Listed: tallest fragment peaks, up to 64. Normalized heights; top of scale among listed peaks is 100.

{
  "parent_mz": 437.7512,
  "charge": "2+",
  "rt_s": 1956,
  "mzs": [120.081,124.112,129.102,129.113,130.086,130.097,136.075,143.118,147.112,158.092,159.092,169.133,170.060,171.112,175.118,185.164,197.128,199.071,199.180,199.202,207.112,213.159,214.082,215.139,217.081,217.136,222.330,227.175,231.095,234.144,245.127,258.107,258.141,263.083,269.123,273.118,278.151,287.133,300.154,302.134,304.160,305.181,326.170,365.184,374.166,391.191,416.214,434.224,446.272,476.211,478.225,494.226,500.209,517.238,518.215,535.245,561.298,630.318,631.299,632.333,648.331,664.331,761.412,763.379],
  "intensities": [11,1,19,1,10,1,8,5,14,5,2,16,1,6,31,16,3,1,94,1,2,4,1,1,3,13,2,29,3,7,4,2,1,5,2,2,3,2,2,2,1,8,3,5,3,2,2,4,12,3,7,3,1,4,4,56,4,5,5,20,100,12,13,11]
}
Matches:
* LLLGSSER: very strong
Molecular formula: C37H67N11O13 | Theoretical neutral mass: 873.4920 Da | Precursor mass error: -4.7 ppm | Intensity explained: 60% | Backbone bonds with an ion: 7 of 7 | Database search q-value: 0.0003 | Observed mass: 873.488 Da | Order taken from the database: none
Fragment ions:
* 175.118 = y1
* 304.160 = y2
* 391.191 = y3
* 478.225 = y4
* 535.245 = y5
* 648.331 = y6
* 761.412 = y7
* 227.175 = b2
* 158.092 = y1-NH3
* 287.133 = y2-NH3
* 374.166 = y3-NH3
* 517.238 = y5-H2O
* 518.215 = y5-NH3
* 630.318 = y6-H2O
* 631.299 = y6-NH3
* 199.180 = a2
* 143.118 = internal-LG-CO
* 171.112 = internal-LG
* 199.071 = internal-SE-H2O
* 217.081 = internal-SE
* 129.113 = immonium R

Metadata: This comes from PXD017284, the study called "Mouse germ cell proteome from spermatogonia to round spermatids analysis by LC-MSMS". Sample origin: Mus musculus. The peptides come from proteins digested with trypsin. Data were collected with HCD fragmentation on Q Exactive HF.